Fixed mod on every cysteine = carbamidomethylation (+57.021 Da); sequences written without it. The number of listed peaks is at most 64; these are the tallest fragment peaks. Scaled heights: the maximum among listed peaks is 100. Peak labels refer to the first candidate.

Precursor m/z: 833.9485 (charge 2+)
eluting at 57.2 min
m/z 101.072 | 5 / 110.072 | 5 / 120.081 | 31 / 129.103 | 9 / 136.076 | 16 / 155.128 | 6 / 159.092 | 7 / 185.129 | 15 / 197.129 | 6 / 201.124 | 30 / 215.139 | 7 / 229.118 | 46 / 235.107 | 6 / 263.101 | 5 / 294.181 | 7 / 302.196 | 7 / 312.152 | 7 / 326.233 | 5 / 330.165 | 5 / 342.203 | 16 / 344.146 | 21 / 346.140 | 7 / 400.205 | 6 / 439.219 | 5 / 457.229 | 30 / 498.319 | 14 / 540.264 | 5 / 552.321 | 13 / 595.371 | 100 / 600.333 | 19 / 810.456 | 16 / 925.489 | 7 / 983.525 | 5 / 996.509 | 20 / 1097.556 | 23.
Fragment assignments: 155.128 is y1 +K(+8) | 302.196 is y2 +F | 498.319 is y4 +PV | 595.371 is y5 +P | 810.456 is y7 +SQ | 925.489 is y8 +D | 229.118 is b2 +LD | 342.203 is b3 +L | 457.229 is b4 +D | 439.219 is b4-H2O | 201.124 is a2 | 197.129 is PV internal | 215.139 is LT internal | 294.181 is PPV internal | 330.165 is DLT internal | 344.146 is DLD internal | 101.072 is immonium Q | 120.081 is immonium F
Peptide call: LDLDLTADSQPPVFK(+8) [firm, 99%]
Chemical formula: C69[13C]6H119N15[15N]2O25
Precursor mass error: +7.2 ppm
Explained intensity: 67%
Backbone bonds with an ion: 9 of 14
Observed mass: 1665.882 Da

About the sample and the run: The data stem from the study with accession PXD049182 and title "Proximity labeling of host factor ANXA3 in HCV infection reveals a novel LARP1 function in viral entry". Experimental condition: organism: Homo sapiens; hepatitis C virus; strain: Huh7.5; material: cell lysate streptavidin pull-down; extract: biotinylated proteins, streptavidin enrichment, in-gel trypsin digest. Enzyme used for proteolysis: trypsin. Fragmentation was carried out by HCD, with Q Exactive as the instrument.